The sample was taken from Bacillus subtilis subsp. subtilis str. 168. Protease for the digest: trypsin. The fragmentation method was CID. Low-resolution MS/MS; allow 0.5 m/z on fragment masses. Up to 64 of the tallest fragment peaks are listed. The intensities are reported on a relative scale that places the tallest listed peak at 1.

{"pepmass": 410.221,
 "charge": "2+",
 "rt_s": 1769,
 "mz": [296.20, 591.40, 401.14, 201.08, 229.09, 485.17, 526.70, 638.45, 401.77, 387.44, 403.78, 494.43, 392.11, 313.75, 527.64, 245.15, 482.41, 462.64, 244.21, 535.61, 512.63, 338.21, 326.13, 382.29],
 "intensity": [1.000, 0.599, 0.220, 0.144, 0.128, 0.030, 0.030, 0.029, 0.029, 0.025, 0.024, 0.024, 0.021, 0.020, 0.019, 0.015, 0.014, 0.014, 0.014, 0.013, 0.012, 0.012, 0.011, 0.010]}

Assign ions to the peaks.
201.08,a2
229.09,b2
296.20,y5(2+)
401.14,precursor-18(2+)
494.43,y4
591.40,y5
638.45,b6

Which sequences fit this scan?
- DLPGVRY (confidence 0.95)

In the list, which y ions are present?
y4 and y5.

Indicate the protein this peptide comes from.
Small ribosomal subunit protein uS12 (rpsL, P21472), residues 102 to 108.

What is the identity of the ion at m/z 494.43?
It is y4 at m/z 494.43: the last 4 residues (GVRY), charge 1+.

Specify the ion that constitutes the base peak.
The ion observed at m/z 296.20 is y5(2+). It represents the last 5 residues (PGVRY), charge 2+.